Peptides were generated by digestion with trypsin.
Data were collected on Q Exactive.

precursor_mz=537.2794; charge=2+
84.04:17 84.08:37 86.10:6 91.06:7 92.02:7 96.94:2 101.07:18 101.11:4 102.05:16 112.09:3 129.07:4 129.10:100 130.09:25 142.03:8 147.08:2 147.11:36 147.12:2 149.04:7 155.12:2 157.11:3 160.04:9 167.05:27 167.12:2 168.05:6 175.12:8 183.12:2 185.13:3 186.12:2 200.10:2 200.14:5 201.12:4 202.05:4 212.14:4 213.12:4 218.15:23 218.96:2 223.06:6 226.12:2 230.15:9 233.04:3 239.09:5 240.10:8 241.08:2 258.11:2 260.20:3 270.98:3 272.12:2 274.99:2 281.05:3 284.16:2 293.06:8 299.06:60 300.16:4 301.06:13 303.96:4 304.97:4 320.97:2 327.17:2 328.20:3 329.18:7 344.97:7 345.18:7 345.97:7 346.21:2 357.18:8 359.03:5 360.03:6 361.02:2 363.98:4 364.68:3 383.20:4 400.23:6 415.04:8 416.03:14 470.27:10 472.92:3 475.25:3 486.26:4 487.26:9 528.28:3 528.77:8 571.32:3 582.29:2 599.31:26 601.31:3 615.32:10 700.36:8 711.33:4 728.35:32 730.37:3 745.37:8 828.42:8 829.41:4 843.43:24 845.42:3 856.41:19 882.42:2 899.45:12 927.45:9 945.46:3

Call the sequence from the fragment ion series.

The precursor ion at m/z 537.2794 carries charge 2+, so its neutral mass is 1072.544 Da.

We read the y series from the C-terminus, starting from water plus a proton (19.018):
y1 147.11: +128.09 = K
y2 218.15: +71.04 = A
y3 346.21: +128.06 = Q
y4 475.25: +129.04 = E
Remaining mass between the last y ion and MH+: 598.30 = a stretch that the mass alone does not identify

b series read N-terminus first; origin at a proton (1.007):
b? 357.18: +356.17 = a stretch that the mass alone does not identify
b? 470.27: +113.09 = L/I
b? 599.31: +129.04 = E
b? 728.35: +129.04 = E
b? 856.41: +128.06 = Q
b? 927.45: +71.04 = A
Going from the last b ion to the whole peptide (MH+ minus water): 128.09 = K

That gives <356.17>LEEQAK; these steps do not settle the rest. L is written for L/I.

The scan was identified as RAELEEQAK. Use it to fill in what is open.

The gap of 356.17 is RAE, calculated 356.181.
The whole peptide comes to 1072.551 Da, against 1072.544 measured.

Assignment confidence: almost certain
Matched peaks: immonium E-H2O 84.04, immonium K-NH3 84.08, immonium L/I 86.10, immonium Q 101.07, immonium K 101.11, immonium E 102.05, immonium R-NH3 112.09, y1-H2O 129.10, y1-NH3 130.09, y1 147.11, y2-H2O 200.14, y2-NH3 201.12, y2 218.15, b5^2+ 300.16, y3-H2O 328.20, y3-NH3 329.18, y3 346.21, b3 357.18, b6^2+ 364.68, b4 470.27, y4 475.25, parent-H2O^2+ 528.28, parent-NH3^2+ 528.77, a5 571.32, b5-NH3 582.29, b5 599.31, y6-NH3 700.36, b6-NH3 711.33, b6 728.35, y7-H2O 828.42, b7 856.41, y8-H2O 899.45, b8 927.45